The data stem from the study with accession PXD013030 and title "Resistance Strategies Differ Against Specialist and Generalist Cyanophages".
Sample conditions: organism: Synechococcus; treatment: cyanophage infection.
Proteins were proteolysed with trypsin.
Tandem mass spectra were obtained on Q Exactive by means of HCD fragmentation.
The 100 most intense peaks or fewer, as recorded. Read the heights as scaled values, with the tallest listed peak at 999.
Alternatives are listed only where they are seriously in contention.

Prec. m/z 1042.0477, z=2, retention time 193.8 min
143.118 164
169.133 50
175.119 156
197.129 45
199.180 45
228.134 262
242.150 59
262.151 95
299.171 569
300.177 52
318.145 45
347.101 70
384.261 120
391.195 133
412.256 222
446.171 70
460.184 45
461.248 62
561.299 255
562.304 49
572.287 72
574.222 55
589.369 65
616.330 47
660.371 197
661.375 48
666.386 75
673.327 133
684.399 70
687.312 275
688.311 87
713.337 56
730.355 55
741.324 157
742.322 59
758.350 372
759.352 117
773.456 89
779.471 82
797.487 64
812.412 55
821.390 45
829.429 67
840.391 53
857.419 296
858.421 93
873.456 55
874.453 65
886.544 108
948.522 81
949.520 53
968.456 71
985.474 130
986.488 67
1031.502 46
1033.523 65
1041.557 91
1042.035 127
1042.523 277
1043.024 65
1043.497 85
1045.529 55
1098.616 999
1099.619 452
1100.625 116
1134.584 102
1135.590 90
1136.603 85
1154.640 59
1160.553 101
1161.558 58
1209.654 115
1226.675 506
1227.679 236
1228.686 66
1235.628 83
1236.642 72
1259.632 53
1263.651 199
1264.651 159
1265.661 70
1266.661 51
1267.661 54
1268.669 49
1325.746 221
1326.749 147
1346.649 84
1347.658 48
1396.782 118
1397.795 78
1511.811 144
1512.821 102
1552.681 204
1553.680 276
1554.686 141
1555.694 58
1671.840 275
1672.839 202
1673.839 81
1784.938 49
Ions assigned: y10 = 1098.616, b3 = 299.171, y11 = 1226.675, y10 M+1 = 1099.619, b7 = 758.350, b8 = 857.419, y15 = 1671.840, b6 = 687.312, b2 = 228.134, y5 = 561.299, y11 M+1 = 1227.679, b4 = 412.256, y12 = 1325.746, y15 M+1 = 1672.839, y6 = 660.371, a1 = 143.118, y1 = 175.119, y12 M+1 = 1326.749, y14 = 1511.811, y3 = 391.195, b9 = 985.474, a4 = 384.261, y13 = 1396.782, b7 M+1 = 759.352, y10 M+2 = 1100.625, y11-NH3 = 1209.654, y8 = 886.544, y14 M+1 = 1512.821, y2 = 262.151, b8 M+1 = 858.421, y7 = 773.456, b6 M+1 = 688.311, y15 M+2 = 1673.839, y13 M+1 = 1397.795, b5 = 572.287, b9-NH3 = 968.456, internal C(cam)DAV = 446.171, internal C(cam)DA = 347.101, a8 = 829.429, y11 M+2 = 1228.686, internal GAI = 242.150, a7 = 730.355, b3 M+1 = 300.177, y16 = 1784.938, y5 M+1 = 562.304, y6 M+1 = 661.375, internal AIC(cam)D = 460.184
Rank 1: (cam)-LGAIC(cam)DAVQPDLIVGIESR
Probability correct: 75%